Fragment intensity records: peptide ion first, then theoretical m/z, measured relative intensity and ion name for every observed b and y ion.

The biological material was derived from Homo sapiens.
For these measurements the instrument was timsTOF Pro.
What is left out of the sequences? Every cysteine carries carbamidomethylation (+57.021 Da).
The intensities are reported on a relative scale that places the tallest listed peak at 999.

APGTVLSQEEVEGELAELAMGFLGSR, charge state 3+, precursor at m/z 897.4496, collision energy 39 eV
262.151 186 y2
319.172 158 y3
327.166 58 b4
419.716 188 y8^2
426.235 50 b5
432.257 284 y4
476.258 98 y9^2
539.319 201 b6
579.325 244 y5
626.351 60 b7
636.346 999 y6
754.409 108 b8
767.387 356 y7
838.424 615 y8
883.452 73 b9
951.508 201 y9
1012.495 203 b10
1076.515 55 y20^2
1080.551 223 y10
1111.563 296 b11
1151.588 223 y11
1182.591 115 y22^2
1240.606 158 b12
1264.672 246 y12
1297.627 50 b13
1426.670 171 b14
1450.736 28 y14
1539.754 105 b15
1579.778 23 y15
1610.791 128 b16

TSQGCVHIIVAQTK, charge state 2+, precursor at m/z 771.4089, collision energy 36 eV
447.256 207 y4
546.325 942 y5
659.409 792 y6
770.325 923 b7
772.493 999 y7
909.552 377 y8
996.493 189 b9
1095.562 584 b10
1168.651 999 y10

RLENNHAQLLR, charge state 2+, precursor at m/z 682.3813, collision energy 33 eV
399.235 753 b3
401.287 999 y3
513.278 571 b4
600.383 117 y5
627.321 753 b5
737.442 714 y6
764.380 714 b6
835.417 298 b7
851.485 700 y7
965.528 285 y8
1076.560 428 b9
1094.570 882 y9
1189.644 260 b10
1207.654 726 y10

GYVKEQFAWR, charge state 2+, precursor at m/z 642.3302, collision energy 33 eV
221.092 392 b2
320.160 509 b3
361.198 431 y2
432.235 558 y3
448.255 255 b4
577.298 558 b5
579.304 676 y4
705.357 588 b6
707.362 362 y5
836.405 774 y6
852.425 304 b7
964.500 999 y7
1063.568 353 y8
1109.542 411 b9

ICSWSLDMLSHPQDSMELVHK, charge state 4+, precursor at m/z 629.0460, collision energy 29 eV
274.122 100 b2
284.172 744 y2
361.154 522 b3
383.240 278 y3
479.737 544 y8^2
547.233 377 b4
592.292 466 y10^2
625.367 455 y5
634.265 511 b5
660.822 744 y11^2
704.338 999 y12^2
747.349 544 b6
756.407 122 y6
760.880 233 y13^2
826.400 488 y14^2
843.439 389 y7
862.376 666 b7
883.914 699 y15^2
958.466 644 y8
983.972 389 y17^2
1106.501 710 b9
1183.578 355 y10
1193.533 477 b10
1320.636 255 y11
1407.669 133 y12

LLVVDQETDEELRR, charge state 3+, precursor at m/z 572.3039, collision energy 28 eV
588.286 871 y9^2
645.800 704 y10^2
695.334 128 y11^2
702.389 115 y5
744.868 999 y12^2
898.488 295 b8

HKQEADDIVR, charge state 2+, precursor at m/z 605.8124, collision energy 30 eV
502.298 180 y4
523.262 999 b4
617.325 902 y5
817.405 666 y7
945.464 125 y8
1073.559 971 y9

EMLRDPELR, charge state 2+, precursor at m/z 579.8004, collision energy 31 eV
288.203 644 y2
514.298 222 y4
530.276 999 b4
629.325 366 y5
645.302 455 b5
871.398 366 b7

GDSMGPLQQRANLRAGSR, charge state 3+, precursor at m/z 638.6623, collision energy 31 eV
500.792 836 y9^2
571.275 358 b11^2
773.438 565 y7
786.345 630 b8
798.407 445 b15^2
914.404 999 b9
1000.576 771 y9
1070.505 510 b10
1128.635 467 y10
1141.542 586 b11

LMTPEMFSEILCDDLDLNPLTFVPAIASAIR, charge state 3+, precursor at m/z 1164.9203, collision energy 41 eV
288.203 328 y2
517.309 414 y5
678.406 342 y13^2
735.427 785 y14^2
798.483 457 y8
850.384 999 b7
897.552 628 y9
1044.620 371 y10
1145.668 814 y11
1179.542 357 b10
1322.189 143 y24^2
1355.805 143 y13
1452.657 314 b12
1469.848 814 y14

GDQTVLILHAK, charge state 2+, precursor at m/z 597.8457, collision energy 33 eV
355.209 196 y3
468.293 999 y4
501.230 685 b5
581.377 353 y5
694.461 176 y6
793.529 558 y7
894.577 421 y8

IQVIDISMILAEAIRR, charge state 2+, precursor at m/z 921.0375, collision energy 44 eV
242.150 585 b2
341.218 471 b3
515.341 128 y4
569.329 571 b5
682.413 143 b6
769.445 999 b7
828.505 285 y7
900.486 300 b8
1013.570 128 b9
1159.662 385 y10
1272.746 328 y11
1387.773 128 y12
1666.956 300 b15

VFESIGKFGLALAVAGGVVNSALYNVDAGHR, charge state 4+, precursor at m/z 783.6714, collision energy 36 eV
247.144 143 b2
369.199 125 y3
440.236 434 y4
463.219 65 b4
483.258 125 b9^2
522.765 149 y9^2
539.800 196 b10^2
555.263 327 y5
558.283 458 y10^2
575.319 999 b11^2
576.303 54 b5
631.861 262 b12^2
633.324 71 b6
654.332 392 y6
658.821 262 y12^2
667.379 238 b13^2
752.432 190 b15^2
761.419 339 b7
768.375 285 y7
786.400 143 y15^2
814.911 220 y16^2
850.429 380 y17^2
899.963 143 y18^2
931.438 262 y8
935.482 476 y19^2
965.509 208 b9
1044.522 232 y9
1078.593 131 b10
1115.559 315 y10
1149.630 274 b11
1202.591 202 y11
1262.714 220 b12
1316.634 357 y12
1333.751 220 b13